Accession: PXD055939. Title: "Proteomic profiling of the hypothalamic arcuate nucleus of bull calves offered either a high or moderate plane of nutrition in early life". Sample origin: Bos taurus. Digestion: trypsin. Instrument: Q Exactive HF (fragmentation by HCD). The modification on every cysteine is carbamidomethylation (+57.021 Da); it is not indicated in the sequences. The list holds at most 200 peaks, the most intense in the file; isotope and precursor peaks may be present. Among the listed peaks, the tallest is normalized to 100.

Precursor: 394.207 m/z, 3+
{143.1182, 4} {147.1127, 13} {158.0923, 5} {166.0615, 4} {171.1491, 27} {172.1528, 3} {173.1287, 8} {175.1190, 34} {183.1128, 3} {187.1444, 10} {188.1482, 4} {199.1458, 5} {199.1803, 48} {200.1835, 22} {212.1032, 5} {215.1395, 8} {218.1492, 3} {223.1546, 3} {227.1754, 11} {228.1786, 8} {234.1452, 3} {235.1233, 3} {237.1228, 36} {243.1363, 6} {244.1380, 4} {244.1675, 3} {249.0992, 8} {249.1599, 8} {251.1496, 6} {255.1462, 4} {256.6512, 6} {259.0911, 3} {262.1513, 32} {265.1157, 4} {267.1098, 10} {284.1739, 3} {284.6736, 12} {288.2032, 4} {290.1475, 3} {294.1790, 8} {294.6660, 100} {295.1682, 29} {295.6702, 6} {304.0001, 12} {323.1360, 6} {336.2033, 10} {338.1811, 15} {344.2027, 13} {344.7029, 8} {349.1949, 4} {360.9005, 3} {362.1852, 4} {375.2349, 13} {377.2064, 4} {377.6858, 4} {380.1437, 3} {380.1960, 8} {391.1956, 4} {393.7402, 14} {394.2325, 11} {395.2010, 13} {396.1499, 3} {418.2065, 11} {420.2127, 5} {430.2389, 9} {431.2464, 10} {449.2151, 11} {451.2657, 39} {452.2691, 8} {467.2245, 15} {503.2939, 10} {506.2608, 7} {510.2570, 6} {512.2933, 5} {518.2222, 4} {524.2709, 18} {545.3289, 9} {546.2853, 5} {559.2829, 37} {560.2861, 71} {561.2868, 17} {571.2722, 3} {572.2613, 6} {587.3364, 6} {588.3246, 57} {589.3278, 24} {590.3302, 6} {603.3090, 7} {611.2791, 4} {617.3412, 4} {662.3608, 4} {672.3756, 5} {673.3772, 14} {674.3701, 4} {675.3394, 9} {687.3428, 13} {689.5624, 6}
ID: EHLSPNQLSR
Chance of being right: 0.99
Molecular formula: C49H81N17O17
Explained intensity: 13%
Bond coverage: 8 of 9
Species: Bos taurus
Observed mass: 1179.599 Da
Order not shown by the fragments: E1-H2
Ion assignments:
mz,ion
158.0923,y1-NH3
175.1190,y1
249.0992,b2-H2O
262.1513,y2
267.1098,b2
362.1852,b3-H2O
375.2349,y3
380.1960,b3
449.2151,b4-H2O
467.2245,b4
503.2939,y4
617.3412,y5